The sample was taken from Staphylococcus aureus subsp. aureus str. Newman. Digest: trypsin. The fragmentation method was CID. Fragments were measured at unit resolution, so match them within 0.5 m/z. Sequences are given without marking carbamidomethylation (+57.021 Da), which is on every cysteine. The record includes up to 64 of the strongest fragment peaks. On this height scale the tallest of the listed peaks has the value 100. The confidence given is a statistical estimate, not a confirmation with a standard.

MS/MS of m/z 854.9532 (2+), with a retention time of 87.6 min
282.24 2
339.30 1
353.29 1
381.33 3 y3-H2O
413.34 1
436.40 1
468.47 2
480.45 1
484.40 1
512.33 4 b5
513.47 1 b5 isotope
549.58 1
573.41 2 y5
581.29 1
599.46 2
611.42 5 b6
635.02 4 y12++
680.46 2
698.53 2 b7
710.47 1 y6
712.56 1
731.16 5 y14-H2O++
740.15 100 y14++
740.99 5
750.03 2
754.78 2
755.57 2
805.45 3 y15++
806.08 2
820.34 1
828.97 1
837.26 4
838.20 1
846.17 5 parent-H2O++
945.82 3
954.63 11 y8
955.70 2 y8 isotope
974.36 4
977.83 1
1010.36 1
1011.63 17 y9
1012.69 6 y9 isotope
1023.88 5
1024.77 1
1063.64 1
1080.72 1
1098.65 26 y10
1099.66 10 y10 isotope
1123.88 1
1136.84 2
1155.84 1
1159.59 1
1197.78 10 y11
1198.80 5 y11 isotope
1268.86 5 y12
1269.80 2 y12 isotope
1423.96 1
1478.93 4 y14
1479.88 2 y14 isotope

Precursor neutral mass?
Using (m/z − 1.00728) × 2, the mass is 1707.892 Da.

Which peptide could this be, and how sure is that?
VMPLAVSGPFHSSLMK[Label:13C(6)15N(2)], near certain

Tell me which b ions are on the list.
b5, b6 and b7.

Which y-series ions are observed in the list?
y5, y6, y8, y9, y10, y11, y12, y14 and y15.

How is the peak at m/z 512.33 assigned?
That peak, m/z 512.33, is b5: the first 5 residues (VMPLA), charge 1+.